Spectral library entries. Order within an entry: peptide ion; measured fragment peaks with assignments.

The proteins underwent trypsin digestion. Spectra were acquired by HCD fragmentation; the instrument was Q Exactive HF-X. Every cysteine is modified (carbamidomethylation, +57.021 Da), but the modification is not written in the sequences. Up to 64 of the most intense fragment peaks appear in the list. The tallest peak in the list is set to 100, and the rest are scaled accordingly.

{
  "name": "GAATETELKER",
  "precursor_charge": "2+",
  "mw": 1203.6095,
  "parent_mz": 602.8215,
  "mz_values": [101.073,104.055,120.083,129.068,129.104,147.115,155.084,173.094,174.061,175.122,187.074,199.074,200.106,201.072,213.090,219.083,219.153,227.070,247.079,247.147,262.145,283.144,301.155,302.104,303.181,304.102,304.165,342.097,363.192,411.122,412.188,429.132,432.225,482.197,503.271,529.786,531.300,538.792,545.349,585.309,593.817,623.313,630.834,659.356,660.341,674.394,706.351,707.352,759.412,770.346,771.353,775.442,846.448,892.417,893.420,904.488,956.417,957.420,958.429,961.477,1005.535,1008.451,1072.449,1076.567],
  "intensity_values": [23,100,24,38,19,21,32,13,22,31,10,11,32,29,17,32,41,17,45,15,16,13,18,12,11,17,17,12,30,22,14,26,15,14,50,20,32,48,24,11,35,70,11,16,80,28,11,12,26,12,22,75,19,14,28,54,13,34,41,19,40,32,41,17],
  "ion": ["a2","","","b2","","","","","","y1","","","b3","","","","","","","","","b4-H2O","b4","","","","y2","","","","b5-H2O","","","","y8^2+","y9-H2O^2+","","y9^2+","y4","","p-H2O^2+","","","","","y5","","","","","","y6","","","","y7","","","","","y8","","","y9"]
}
Confidence: very strong

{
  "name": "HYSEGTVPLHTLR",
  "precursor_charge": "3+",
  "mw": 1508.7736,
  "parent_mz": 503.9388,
  "mz_values": [101.073,104.055,110.073,120.083,129.104,136.078,138.068,143.120,146.066,147.114,175.122,183.152,185.167,187.147,191.087,211.147,213.163,215.142,219.082,248.163,251.106,254.658,263.662,273.138,286.144,288.207,301.134,315.142,320.208,359.727,368.161,368.732,373.176,386.220,389.255,468.730,471.751,472.263,517.211,526.317,545.348,562.274,574.232,610.352,631.268,639.401,647.337,648.300,657.272,664.312,675.283,690.851,717.399,723.433,736.456,746.350,756.339,774.352,789.451,793.357,795.373,845.457,1008.526,1123.554],
  "intensity_values": [8,26,72,6,8,19,6,11,12,6,17,16,21,74,17,6,9,18,9,4,6,6,25,43,5,43,30,8,6,7,15,50,7,36,19,5,5,9,6,47,7,11,12,6,5,20,12,10,33,13,29,21,26,6,100,6,12,17,5,44,34,14,8,11],
  "ion": ["","","immonium H","","","immonium Y","","","","","y1","PL-CO internal","","TL-CO internal","","PL internal","","TL internal","","","YS internal","y4-H2O^2+","y4^2+","a2","","y2","b2","","y5^2+","y6-H2O^2+","","y6^2+","","","y3","","","","b4","y4","","","b5","","","y5","","","b6-H2O","","b6","","","","y6","","b7-H2O","b7","","","","","",""]
}
Confidence: very strong

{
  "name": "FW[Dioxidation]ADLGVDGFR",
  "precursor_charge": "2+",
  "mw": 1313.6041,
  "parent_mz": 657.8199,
  "mz_values": [101.073,120.083,129.104,130.067,130.088,136.078,146.062,147.115,157.136,159.094,165.105,173.131,174.058,175.089,175.122,183.116,183.152,185.131,185.168,197.131,201.126,212.106,215.143,225.127,245.098,254.153,261.127,285.160,313.191,319.116,331.239,338.153,366.150,379.214,384.230,405.146,437.189,494.239,511.306,551.291,552.216,556.340,591.360,593.310,600.370,612.369,613.357,628.366,630.381,640.362,650.335,729.420,763.420,786.418,800.455,830.513,831.515,878.449,930.581,937.459,949.488,962.465,1001.620,1167.564],
  "intensity_values": [5,39,7,3,3,5,3,6,8,5,20,6,13,3,4,3,3,6,4,6,4,6,6,3,3,3,3,5,6,5,3,3,14,16,4,3,4,5,9,4,5,4,8,3,3,5,4,5,100,5,24,3,14,2,4,5,8,13,4,3,27,3,3,3],
  "ion": ["","immonium F","","","","","","","","immonium W","","","","","y1","","","","","","","","","","","","","","","","","a2","b2","y3","","W[Dioxidation]AD internal","b3","y4","","","b4","","","y5","","","","","","","y6","","y7","","","","","y8","","","y9","","","y10"]
}
Confidence: strong